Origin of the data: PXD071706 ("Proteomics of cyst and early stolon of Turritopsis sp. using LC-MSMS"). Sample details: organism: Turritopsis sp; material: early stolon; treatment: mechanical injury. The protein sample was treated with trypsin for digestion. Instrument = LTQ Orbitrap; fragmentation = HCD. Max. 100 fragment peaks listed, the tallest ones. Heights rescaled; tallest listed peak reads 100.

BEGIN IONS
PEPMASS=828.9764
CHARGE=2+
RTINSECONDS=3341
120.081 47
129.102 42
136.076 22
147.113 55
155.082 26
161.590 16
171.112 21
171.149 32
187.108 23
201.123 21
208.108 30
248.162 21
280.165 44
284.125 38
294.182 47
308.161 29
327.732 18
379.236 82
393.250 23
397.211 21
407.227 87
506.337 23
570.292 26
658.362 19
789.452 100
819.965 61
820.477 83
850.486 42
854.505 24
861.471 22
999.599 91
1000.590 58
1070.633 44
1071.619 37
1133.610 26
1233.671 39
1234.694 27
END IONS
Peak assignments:
| m/z | ion |
|---|---|
| 120.081 | F immonium |
| 129.102 | y1-18 |
| 136.076 | Y immonium |
| 147.113 | y1 |
| 155.082 | PG internal |
| 208.108 | b2-18 |
| 284.125 | PGE internal |
| 294.182 | y2 |
| 308.161 | b3-17 |
| 379.236 | APLP internal |
| 393.250 | y3 |
| 397.211 | LPGE internal |
| 407.227 | b4-17 |
| 506.337 | y4 |
| 570.292 | b5-17 |
| 658.362 | b6 |
| 789.452 | y7 |
| 819.965 | precursor-18(2+) |
| 850.486 | b8-18 |
| 999.599 | y9 |
| 1070.633 | y10 |
| 1133.610 | b11-18 |
| 1233.671 | y11 |
Top candidate: QPVVYAPLPGEIVFK
Confidence in the match: 99%
Chemical formula: C81H125N17O20 | Monoisotopic mass: 1655.9287 Da | Cleavages seen: 8 of 14 | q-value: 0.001 | Precursor neutral mass: 1655.938 Da | Order not shown by the fragments: Q1-V4, P7-L8, P9-E11